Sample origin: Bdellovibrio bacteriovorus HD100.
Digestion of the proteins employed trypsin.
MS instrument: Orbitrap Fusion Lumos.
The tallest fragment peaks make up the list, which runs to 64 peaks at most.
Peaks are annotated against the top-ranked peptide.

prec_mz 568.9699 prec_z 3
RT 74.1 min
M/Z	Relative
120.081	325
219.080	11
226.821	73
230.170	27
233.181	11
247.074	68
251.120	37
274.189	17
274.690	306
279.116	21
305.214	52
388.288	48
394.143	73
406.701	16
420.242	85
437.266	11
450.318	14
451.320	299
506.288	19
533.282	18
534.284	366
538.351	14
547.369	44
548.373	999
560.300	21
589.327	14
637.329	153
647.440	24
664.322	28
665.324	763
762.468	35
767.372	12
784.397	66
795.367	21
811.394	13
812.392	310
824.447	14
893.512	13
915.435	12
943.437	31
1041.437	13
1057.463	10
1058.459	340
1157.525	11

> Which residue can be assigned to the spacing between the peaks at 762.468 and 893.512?
The peaks are 131.044 apart, matching methionine (M) with residue mass 131.040.

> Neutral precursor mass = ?
The value is 1703.888 Da, the product of (m/z − 1.00728) and 3.

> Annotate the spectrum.
451.320 (y1 +K(tmtpro)); 548.373 (y2 +P); 274.690 (y2++); 647.440 (y3 +V); 762.468 (y4 +D); 893.512 (y5 +M); 420.242 (b1 +(tmtpro)-D); 534.284 (b2 +N); 665.324 (b3 +M); 812.392 (b4 +F); 943.437 (b5 +M); 1058.459 (b6 +D); 1157.525 (b7 +V); 795.367 (b4-NH3); 1041.437 (b6-NH3); 506.288 (a2); 637.329 (a3); 784.397 (a4); 915.435 (a5); 219.080 (internal MD-CO); 247.074 (internal MD); 251.120 (internal MF-CO); 279.116 (internal MF); 394.143 (internal FMD); 120.081 (immonium F); 305.214 (whole tag)

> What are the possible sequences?
- (tmtpro)-DNMFMDVPK(tmtpro), 0.99

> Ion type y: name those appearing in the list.
y1, y2, y3, y4 and y5.

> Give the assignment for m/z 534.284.
m/z 534.284 is due to b2, that is, the first 2 residues (DN), charge 1+.

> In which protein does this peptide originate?
Peptidyl-prolyl cis-trans isomerase (AZI87_08555, A0A162GYM0), residues 69 to 77; the same sequence is also encoded elsewhere (other genes: 1).

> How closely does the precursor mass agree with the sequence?
The computed m/z is 568.9697; the error is therefore +0.4 ppm.